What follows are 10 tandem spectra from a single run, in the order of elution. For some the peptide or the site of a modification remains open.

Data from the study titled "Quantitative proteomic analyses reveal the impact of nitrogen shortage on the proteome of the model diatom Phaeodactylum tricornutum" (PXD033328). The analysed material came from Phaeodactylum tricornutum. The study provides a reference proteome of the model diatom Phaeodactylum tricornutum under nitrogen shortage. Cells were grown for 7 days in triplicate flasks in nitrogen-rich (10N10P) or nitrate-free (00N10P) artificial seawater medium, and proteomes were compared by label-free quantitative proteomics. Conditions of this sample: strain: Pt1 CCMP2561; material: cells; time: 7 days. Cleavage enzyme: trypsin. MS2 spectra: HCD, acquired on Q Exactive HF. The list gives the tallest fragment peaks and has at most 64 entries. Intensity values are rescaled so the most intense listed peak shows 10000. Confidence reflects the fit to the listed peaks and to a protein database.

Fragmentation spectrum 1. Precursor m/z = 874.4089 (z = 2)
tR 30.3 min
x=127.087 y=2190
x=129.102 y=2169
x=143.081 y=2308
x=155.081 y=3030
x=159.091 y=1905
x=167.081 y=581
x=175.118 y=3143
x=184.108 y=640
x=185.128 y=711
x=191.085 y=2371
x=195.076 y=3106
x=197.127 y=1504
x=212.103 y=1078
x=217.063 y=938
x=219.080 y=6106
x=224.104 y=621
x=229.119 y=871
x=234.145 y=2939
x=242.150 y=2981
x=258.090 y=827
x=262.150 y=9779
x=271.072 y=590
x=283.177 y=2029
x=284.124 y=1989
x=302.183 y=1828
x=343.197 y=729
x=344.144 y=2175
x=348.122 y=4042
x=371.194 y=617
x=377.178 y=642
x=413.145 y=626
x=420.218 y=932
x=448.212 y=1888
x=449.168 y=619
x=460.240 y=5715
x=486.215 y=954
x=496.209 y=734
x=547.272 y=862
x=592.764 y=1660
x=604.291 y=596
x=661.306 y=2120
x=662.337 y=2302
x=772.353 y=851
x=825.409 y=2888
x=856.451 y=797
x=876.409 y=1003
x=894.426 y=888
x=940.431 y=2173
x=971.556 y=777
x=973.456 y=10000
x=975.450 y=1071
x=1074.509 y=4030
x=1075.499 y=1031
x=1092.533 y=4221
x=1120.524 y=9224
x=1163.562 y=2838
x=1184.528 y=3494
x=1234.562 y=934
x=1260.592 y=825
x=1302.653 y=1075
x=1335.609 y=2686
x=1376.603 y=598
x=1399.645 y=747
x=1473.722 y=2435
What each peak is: y2 = 234.145, y4 = 460.240, y5 = 547.272, y6 = 604.291, y7 = 661.306, y9 = 876.409, y10 = 973.456, y11 = 1074.509, y12 = 1260.592, b2 = 143.081, b3 = 242.150, b4 = 371.194, b5 = 486.215, y1-H2O = 129.102, y8-NH3 = 772.353, a4 = 343.197, internal VED = 344.144, imm W = 159.091
Hits:
1. AAVEDWTPSQGGSPESK isolated at M+2 (confidence 0.99)
Explained intensity: 31%
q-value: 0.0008
Protein's organism: Phaeodactylum tricornutum
Neutral mass: 1746.803 Da (M+2 peak)

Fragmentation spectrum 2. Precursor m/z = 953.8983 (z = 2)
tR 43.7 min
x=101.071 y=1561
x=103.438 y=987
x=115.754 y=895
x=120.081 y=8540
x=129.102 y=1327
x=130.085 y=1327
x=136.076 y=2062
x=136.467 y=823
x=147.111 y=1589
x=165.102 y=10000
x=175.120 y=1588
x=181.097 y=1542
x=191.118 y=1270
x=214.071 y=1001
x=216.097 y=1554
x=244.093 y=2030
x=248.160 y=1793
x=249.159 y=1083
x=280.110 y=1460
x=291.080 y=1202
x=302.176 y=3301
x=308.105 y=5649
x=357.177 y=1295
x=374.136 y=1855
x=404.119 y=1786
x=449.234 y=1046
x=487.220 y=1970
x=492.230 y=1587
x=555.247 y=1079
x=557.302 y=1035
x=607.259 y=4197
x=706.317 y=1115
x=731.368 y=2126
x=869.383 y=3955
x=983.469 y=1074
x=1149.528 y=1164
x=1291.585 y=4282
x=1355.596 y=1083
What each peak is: y1 = 147.111, y2 = 248.160, y4 = 492.230, y5 = 607.259, y6 = 706.317, y7 = 869.383, y11 = 1355.596, b2 = 308.105, y1-H2O = 129.102, y1-NH3 = 130.085, a2 = 280.110, internal QD-CO = 216.097, internal QD = 244.093, internal PM[+15.9949]E = 374.136, internal C[+57.0215]QD = 404.119, internal PM[+15.9949]EI = 487.220, imm Q = 101.071, imm F = 120.081, imm Y = 136.076
Hits:
1. FC[+57.0215]QDPM[+15.9949]EIYVDDETK isolated at M+1 (confidence 0.98)
Explained intensity: 56%
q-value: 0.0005
Protein's organism: Phaeodactylum tricornutum
Neutral mass: 1905.782 Da (M+1 peak)

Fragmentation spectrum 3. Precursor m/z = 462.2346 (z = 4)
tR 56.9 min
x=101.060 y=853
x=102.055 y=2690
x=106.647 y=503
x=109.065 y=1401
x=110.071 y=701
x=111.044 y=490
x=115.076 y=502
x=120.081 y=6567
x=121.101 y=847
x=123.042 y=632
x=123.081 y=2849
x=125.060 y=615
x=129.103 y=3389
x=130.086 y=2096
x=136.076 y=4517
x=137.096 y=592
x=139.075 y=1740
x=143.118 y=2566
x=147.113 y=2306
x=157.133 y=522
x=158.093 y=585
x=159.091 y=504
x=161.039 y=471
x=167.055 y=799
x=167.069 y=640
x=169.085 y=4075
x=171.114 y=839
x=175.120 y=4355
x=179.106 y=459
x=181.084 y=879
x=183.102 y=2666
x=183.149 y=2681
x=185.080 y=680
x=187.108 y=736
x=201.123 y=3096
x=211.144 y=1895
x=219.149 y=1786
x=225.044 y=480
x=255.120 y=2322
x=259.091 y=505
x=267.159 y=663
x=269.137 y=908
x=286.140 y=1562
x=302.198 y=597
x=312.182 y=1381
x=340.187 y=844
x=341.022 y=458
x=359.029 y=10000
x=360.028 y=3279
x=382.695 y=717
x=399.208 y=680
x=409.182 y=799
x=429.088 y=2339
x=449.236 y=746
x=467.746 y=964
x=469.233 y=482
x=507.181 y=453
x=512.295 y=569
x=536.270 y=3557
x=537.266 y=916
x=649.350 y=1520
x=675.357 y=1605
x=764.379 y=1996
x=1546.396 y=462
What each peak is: y1 = 175.120, y2 = 312.182, y3 = 449.236, y4 = 536.270, y5 = 649.350, y6 = 764.379, y6++ = 382.695, y8++ = 467.746, y1-NH3 = 158.093, a2 = 187.108, imm E = 102.055, imm H = 110.071
Hits:
1. VDPLEEEVGLDISHHR isolated at M+1 (confidence 0.90)
Explained intensity: 19%
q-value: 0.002
Protein's organism: Phaeodactylum tricornutum
Neutral mass: 1844.909 Da (M+1 peak)

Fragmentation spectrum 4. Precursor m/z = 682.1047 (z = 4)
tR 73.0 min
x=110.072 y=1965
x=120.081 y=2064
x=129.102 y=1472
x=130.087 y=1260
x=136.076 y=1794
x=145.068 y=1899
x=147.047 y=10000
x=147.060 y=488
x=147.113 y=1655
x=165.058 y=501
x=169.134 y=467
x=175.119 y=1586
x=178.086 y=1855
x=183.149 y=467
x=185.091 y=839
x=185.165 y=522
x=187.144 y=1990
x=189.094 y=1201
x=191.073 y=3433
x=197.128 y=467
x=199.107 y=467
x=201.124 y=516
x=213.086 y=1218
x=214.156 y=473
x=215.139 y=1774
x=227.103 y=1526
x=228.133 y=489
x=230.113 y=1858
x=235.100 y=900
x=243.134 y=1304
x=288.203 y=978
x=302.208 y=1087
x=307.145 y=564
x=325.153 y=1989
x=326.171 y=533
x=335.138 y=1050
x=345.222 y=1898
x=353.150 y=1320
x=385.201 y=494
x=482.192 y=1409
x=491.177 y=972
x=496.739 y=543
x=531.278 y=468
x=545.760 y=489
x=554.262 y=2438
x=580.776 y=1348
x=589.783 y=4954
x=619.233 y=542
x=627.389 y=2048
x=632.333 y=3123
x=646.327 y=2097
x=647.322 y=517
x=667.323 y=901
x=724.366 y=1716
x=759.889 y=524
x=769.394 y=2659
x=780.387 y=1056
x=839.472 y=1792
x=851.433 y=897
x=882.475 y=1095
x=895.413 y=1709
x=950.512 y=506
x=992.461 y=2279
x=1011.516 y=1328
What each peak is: y1 = 147.113, y6 = 780.387, y7 = 895.413, y8 = 992.461, y8++ = 496.739, b2 = 243.134, b10++ = 554.262, b11++ = 589.783, b12++ = 646.327, b14++ = 724.366, b15++ = 759.889, y1-H2O = 129.102, y1-NH3 = 130.087, b11-H2O++ = 580.776, a2 = 215.139, internal VGA = 228.133, internal PDYD = 491.177, internal PDYDQ = 619.233, imm H = 110.072, imm Y = 136.076
Hits:
1. ELVAYHEAGHAIVGALVPDYDQVQK isolated at M+3 (confidence 0.90)
Explained intensity: 34%
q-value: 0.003
Protein's organism: Phaeodactylum tricornutum
Neutral mass: 2724.390 Da (M+3 peak)

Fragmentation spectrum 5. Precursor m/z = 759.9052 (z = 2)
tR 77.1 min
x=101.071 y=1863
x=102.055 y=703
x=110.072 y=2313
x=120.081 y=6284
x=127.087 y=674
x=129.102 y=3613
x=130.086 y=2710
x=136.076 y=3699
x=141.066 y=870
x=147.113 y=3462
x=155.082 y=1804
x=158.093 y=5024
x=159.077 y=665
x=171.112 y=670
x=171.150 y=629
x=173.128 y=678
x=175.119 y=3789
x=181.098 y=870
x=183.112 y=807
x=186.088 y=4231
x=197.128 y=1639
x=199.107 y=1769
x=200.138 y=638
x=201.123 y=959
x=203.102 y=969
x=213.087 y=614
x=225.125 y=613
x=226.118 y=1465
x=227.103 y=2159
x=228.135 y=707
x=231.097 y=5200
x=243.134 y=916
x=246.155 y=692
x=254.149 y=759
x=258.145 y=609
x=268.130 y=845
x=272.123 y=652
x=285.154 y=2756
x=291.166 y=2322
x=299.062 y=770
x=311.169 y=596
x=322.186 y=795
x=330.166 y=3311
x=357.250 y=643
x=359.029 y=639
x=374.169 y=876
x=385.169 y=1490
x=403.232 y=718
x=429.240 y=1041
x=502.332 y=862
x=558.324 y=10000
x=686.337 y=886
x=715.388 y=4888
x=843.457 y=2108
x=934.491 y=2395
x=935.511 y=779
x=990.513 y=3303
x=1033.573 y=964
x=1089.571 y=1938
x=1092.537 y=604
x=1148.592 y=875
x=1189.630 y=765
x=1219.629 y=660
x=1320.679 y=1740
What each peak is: y1 = 175.119, y2 = 322.186, y6 = 715.388, y7 = 843.457, y8 = 990.513, y9 = 1089.571, b2 = 231.097, b3 = 330.166, b4 = 429.240, y1-NH3 = 158.093, b2-H2O = 213.087, a2 = 203.102, imm Q = 101.071, imm E = 102.055, imm F = 120.081
Hits:
1. TEVVVFQPPQAFR isolated at M+1 (confidence 0.90)
Explained intensity: 36%
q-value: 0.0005
Protein's organism: Phaeodactylum tricornutum
Neutral mass: 1517.796 Da (M+1 peak)

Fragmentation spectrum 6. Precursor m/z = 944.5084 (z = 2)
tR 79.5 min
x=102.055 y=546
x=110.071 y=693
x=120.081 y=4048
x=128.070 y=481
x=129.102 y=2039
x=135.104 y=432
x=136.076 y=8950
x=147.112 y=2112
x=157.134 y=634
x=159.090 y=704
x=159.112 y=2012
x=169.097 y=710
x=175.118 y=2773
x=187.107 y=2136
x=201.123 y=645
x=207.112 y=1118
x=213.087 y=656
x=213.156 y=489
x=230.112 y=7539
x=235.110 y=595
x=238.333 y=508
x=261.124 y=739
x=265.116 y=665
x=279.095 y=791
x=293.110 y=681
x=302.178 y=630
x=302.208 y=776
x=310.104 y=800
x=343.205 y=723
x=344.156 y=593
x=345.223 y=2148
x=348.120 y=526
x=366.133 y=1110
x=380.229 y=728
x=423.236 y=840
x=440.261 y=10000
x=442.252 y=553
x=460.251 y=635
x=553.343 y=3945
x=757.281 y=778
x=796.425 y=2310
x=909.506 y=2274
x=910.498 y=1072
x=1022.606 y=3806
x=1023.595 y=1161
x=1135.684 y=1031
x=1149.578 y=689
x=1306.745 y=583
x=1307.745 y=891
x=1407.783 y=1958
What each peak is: y1 = 175.118, y3 = 343.205, y4 = 440.261, y5 = 553.343, y7 = 796.425, y8 = 909.506, y9 = 1022.606, y10 = 1135.684, y12 = 1306.745, y13 = 1407.783, b2 = 187.107, y4-NH3 = 423.236, b2-H2O = 169.097, a2 = 159.112, internal YE-CO = 265.116, internal YE = 293.110, imm E = 102.055, imm Y = 136.076, y12 13C = 1307.745
Hits:
1. SVYETGNILIQDIPPAR isolated at M+2 (confidence 0.99)
Explained intensity: 56%
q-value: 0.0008
Protein's organism: Phaeodactylum tricornutum
Neutral mass: 1887.002 Da (M+2 peak)

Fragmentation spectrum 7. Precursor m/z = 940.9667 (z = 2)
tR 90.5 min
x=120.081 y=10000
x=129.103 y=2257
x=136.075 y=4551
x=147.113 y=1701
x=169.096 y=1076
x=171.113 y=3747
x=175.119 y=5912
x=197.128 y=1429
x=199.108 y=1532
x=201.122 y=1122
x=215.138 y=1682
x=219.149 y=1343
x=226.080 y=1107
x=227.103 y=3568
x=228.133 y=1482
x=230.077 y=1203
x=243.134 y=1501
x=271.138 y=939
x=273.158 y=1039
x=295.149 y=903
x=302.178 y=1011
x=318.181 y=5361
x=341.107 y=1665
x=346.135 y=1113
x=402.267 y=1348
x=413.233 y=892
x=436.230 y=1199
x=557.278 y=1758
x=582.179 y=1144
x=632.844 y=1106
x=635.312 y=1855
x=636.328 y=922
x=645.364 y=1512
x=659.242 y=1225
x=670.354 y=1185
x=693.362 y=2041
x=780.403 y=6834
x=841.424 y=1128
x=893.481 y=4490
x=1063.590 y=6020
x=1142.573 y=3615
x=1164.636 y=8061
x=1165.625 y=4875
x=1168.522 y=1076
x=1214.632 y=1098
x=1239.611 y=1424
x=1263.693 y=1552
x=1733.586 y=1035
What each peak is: y1 = 175.119, y3 = 436.230, y6 = 693.362, y7 = 780.403, y8 = 893.481, y10 = 1063.590, y11 = 1164.636, y12 = 1263.693, b2-NH3 = 226.080, b3-NH3 = 341.107, internal GL = 171.113, internal VT = 201.122, internal LN = 228.133, internal ND = 230.077, imm F = 120.081
Hits:
1. QNDDGSVTGLISGSLNFR isolated at M+1 (confidence 0.90)
Explained intensity: 49%
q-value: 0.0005
Protein's organism: Phaeodactylum tricornutum
Neutral mass: 1879.919 Da (M+1 peak)

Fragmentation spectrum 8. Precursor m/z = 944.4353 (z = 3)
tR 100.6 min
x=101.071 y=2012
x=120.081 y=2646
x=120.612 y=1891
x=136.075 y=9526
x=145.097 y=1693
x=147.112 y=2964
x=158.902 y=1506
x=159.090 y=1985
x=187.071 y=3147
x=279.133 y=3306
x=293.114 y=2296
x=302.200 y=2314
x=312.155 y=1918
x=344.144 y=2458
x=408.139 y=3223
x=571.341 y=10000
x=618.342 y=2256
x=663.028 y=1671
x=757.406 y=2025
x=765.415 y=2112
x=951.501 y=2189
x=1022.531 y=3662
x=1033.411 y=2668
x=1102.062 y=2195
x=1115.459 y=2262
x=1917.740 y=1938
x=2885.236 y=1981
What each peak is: y1 = 147.112, y5 = 618.342, y6 = 765.415, y7 = 951.501, y8 = 1022.531, b2 = 187.071, b10-H2O = 1115.459, internal EY = 293.114, internal IDD = 344.144, imm Q = 101.071, imm F = 120.081, imm Y = 136.075, imm W = 159.090
Hits:
1. DAEYTSHEVTIDDAQMAWFEQTLK isolated at M+3 (confidence 0.90)
Explained intensity: 51%
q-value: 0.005
Protein's organism: Phaeodactylum tricornutum
Neutral mass: 2830.284 Da (M+3 peak)

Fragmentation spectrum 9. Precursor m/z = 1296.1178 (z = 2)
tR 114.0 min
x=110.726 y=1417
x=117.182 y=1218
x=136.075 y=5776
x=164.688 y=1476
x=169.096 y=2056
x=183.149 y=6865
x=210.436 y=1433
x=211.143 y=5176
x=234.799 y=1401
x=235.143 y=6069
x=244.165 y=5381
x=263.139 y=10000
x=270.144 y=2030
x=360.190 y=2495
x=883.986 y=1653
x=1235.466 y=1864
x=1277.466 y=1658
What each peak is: y2 = 244.165, b2 = 263.139, a2 = 235.143, internal PA = 169.096, internal IP-CO = 183.149, internal IP = 211.143, internal PAT = 270.144, imm Y = 136.075
Hits:
1. YVIPIPATYFYDEDDDVDLTPK isolated at M+2 (confidence 0.55)
Neutral mass: 2590.221 Da (M+2 peak)

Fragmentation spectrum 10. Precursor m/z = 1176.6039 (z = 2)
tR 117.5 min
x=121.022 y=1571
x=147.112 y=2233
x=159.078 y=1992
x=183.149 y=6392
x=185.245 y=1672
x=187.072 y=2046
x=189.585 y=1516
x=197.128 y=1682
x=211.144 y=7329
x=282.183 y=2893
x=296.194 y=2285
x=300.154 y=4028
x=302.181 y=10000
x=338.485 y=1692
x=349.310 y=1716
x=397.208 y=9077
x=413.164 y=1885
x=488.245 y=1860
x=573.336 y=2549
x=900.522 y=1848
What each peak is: y1 = 147.112, y5 = 573.336, y8 = 900.522, b2 = 187.072, b3 = 300.154, b4 = 397.208, a2 = 159.078, internal PLA = 282.183, internal PDEA = 413.164
Hits:
1. GELPLADTPDEAIEDVLNVNVK isolated at M+1 (confidence 0.90)
Explained intensity: 43%
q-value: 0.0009
Protein's organism: Phaeodactylum tricornutum
Neutral mass: 2351.193 Da (M+1 peak)